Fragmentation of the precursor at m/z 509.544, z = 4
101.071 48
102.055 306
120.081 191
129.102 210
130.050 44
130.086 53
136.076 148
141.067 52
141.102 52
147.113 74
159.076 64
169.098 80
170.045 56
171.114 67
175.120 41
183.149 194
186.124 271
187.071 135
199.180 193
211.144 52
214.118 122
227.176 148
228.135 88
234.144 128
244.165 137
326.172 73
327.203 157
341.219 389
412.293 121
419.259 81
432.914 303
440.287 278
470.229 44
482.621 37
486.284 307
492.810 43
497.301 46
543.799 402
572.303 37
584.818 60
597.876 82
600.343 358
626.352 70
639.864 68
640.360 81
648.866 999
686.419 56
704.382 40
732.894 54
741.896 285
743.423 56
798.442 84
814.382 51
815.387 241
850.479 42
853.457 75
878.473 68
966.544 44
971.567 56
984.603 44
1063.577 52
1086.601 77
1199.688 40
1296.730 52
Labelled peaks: 147.113 -> y1+ +K, 234.144 -> y2+ +S, 419.259 -> y3+ +K[+57.0215], 686.419 -> y6+ +GPI, 971.567 -> y8+ +ER, 486.284 -> y8++, 1086.601 -> y9+ +D, 543.799 -> y9++, 1199.688 -> y10+ +I, 600.343 -> y10++, 1296.730 -> y11+ +P, 648.866 -> y11++, 432.914 -> y11+++, 741.896 -> y13++ +GE, 798.442 -> y14++ +I, 227.176 -> b2+ +II, 341.219 -> b3+ +N, 440.287 -> b4+ +V, 129.102 -> y1-H2O+, 130.086 -> y1-NH3+, 639.864 -> y11-H2O++, 640.360 -> y11-NH3++, 704.382 -> y12-H2O++, 732.894 -> y13-H2O++, 199.180 -> a2+, 412.293 -> a4+, 159.076 -> int(GE-CO), 171.114 -> int(IG), 183.149 -> int(PI-CO), 186.124 -> int(NV-CO), 187.071 -> int(GE), 211.144 -> int(PI), 214.118 -> int(NV), 228.135 -> int(IN), 326.172 -> int(PID), 327.203 -> int(INV), 102.055 -> immonium E
Plausible peptides: {"IINVIGEPIDERGPIK[+57.0215]SK": "highly likely, 90%"}
Theoretical neutral mass: 2034.1473 Da
Share of listed intensity explained: 77%
Observed mass: 2034.147 Da

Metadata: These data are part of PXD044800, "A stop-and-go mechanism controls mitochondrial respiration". Sample organism: Saccharomyces cerevisiae. Sample conditions: material: mitochondria. The digestion used trypsin. What were the spectra measured on? Orbitrap Exploris 480.